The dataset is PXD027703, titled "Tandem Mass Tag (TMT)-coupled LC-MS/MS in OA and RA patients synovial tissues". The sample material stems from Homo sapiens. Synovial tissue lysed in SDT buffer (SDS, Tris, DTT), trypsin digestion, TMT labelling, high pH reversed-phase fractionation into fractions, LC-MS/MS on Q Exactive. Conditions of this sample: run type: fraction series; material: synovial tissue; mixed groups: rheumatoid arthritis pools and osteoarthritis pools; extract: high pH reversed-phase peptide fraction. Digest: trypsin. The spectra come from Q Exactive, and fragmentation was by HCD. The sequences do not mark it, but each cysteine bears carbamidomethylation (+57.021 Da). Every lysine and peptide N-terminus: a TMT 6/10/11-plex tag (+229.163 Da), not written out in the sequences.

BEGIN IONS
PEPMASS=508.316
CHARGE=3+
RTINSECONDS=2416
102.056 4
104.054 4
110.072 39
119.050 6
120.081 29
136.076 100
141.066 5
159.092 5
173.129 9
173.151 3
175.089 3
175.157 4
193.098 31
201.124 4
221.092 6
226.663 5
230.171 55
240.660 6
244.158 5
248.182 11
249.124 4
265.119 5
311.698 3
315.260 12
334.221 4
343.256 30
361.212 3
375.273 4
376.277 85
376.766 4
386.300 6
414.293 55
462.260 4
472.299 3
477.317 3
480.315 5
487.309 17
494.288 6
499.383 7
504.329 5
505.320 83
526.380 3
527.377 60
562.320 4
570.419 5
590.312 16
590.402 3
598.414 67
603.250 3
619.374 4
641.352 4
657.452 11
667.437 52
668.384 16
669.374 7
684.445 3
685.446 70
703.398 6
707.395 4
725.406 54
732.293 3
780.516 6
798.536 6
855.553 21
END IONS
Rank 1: LALASLGYEK [near certain, 99%]
Formula: C65[13C]8H121N13[15N]2O19; Theoretical neutral mass: 1521.9172 Da; Share of listed intensity explained: 79%; Bond coverage: 9 of 9; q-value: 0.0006; Measured neutral mass: 1521.926 Da
Annotated peaks: 102.056 imm(E) | 136.076 imm(Y) | 173.129 internal SL-28 | 193.098 internal GY-28 | 201.124 internal SL | 221.092 internal GY | 230.171 tag ion | 244.158 y2-18^2+ | 315.260 a1 | 343.256 b1 | 376.277 y1 | 386.300 a2 | 414.293 b2 | 487.309 y2-18 | 499.383 a3 | 505.320 y2 | 527.377 b3 | 570.419 a4 | 598.414 b4 | 657.452 a5 | 667.437 b5-18 | 668.384 y3 | 685.446 b5 | 707.395 y4-18 | 725.406 y4 | 780.516 b6-18 | 798.536 b6 | 855.553 b7